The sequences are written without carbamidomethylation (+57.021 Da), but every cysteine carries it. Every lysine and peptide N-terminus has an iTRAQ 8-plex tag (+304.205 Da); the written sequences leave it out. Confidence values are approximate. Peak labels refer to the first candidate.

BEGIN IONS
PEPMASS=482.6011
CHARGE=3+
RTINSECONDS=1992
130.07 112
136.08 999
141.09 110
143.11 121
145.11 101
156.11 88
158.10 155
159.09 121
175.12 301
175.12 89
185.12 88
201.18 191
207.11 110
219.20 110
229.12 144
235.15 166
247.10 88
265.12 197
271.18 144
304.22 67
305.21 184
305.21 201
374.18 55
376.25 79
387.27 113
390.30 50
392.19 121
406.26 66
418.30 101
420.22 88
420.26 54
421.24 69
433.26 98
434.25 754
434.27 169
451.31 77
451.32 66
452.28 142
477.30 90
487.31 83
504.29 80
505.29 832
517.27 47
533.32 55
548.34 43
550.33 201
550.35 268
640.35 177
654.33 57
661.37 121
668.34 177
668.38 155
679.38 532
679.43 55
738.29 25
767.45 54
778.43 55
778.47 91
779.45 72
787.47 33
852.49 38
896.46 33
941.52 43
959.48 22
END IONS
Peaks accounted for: Imm-Y (136.08) | y1 (175.12) | int. VE (229.12) | y2-NH3 (271.18) | y3 (387.27) | a1 (406.26) | b1 (434.25) | a2 (477.30) | b2 (505.29) | y4 (550.33) | a3 (640.35) | y5-H2O (661.37) | y5 (679.38) | y6 (778.43) | b5 (896.46) | y7 (941.52)
Suggested sequence: EAYVEYVLR (99%)
Modifications: only the fixed ones | Calculated mass: 1444.7869 Da | Precursor mass error: -3.7 ppm | Precursor neutral mass: 1444.781 Da

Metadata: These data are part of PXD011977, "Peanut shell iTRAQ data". organism=Arachis hypogaea. The sample: run type: fraction series; material: shell; extract: high-pH reversed-phase peptide fraction; itraq channels: mixed treatment conditions. The protease used was trypsin. Instrument for these spectra: TripleTOF 5600.